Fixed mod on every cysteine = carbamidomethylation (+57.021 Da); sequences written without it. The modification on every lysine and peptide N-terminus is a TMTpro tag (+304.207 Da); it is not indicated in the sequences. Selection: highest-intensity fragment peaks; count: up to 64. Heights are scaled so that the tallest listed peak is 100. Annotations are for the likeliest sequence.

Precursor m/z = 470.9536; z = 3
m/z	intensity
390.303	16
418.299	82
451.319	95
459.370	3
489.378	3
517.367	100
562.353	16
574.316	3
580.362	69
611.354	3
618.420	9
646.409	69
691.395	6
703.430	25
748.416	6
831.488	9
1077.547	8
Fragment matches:
- 451.319: y1 +K
- 580.362: y2 +E
- 418.299: b1 +L
- 517.367: b2 +V
- 646.409: b3 +E
- 703.430: b4 +G
- 831.488: b5 +Q
- 562.353: y2-H2O
- 691.395: y3-NH3
- 748.416: y4-NH3
- 390.303: a1
- 618.420: a3
Leading candidate: LVEGQEK
Confidence: near certain
Calculated mass: 1409.8375 Da | Mass error: +1.0 ppm | Explained intensity: 96% | Bonds covered: 6 of 6 | Protein: Perilipin-3 (PLIN3, O60664) | Organism: Homo sapiens | Neutral mass: 1409.839 Da | Residues the ladder does not order: none

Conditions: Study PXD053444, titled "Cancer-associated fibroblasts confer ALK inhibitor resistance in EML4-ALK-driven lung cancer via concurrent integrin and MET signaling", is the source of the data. Origin (species): Homo sapiens. Sample details: run type: fraction series; extract: whole proteome (no phospho-enrichment); tmt channels: vehicle (DMSO) or ALK inhibitor (AL1), monoculture or coculture with fibroblasts, 4 replicates each; fraction: 13. Proteolysis was carried out with trypsin. The peptides were measured on Q Exactive.